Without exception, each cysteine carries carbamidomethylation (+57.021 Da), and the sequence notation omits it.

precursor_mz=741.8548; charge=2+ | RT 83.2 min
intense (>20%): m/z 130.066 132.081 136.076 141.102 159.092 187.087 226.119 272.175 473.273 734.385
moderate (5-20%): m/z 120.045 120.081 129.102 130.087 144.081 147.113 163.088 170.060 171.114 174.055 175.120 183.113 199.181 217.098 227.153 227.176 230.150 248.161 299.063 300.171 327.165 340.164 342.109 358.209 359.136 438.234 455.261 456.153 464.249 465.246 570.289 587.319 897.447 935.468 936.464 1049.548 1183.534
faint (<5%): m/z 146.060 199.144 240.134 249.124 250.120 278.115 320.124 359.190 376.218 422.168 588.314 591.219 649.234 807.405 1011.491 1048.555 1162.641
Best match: LWGDNYFNPQTK
Confidence: very strong
Chemical formula: C69H95N17O20
Calculated monoisotopic mass: 1481.6939 Da
Matched intensity: 56%
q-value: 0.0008
Protein's organism: Aspergillus fumigatus
Precursor neutral mass: 1481.695 Da
Order not shown by the fragments: L1-W2, G3-D4
Peak annotations:
- 120.081: imm F
- 129.102: y1-H2O
- 130.087: y1-NH3
- 136.076: imm Y
- 147.113: y1
- 159.092: imm W
- 226.119: internal PQ
- 230.150: y2-H2O
- 248.161: y2
- 250.120: internal NY-CO
- 272.175: a2
- 278.115: internal NY
- 300.171: b2
- 327.165: internal PQT
- 340.164: internal NPQ
- 358.209: y3-H2O
- 359.136: internal WGD
- 359.190: y3-NH3
- 376.218: y3
- 455.261: y4-H2O
- 473.273: y4
- 570.289: y5-NH3
- 587.319: y5
- 734.385: y6
- 897.447: y7
- 1011.491: y8
- 1183.534: y10

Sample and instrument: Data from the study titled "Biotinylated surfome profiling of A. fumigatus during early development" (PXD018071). Sample source (organism): Aspergillus fumigatus CEA10. The sample: strain: CEA10; extract: SDS buffer extract. enzyme=trypsin. Analysis was carried out on Q Exactive HF.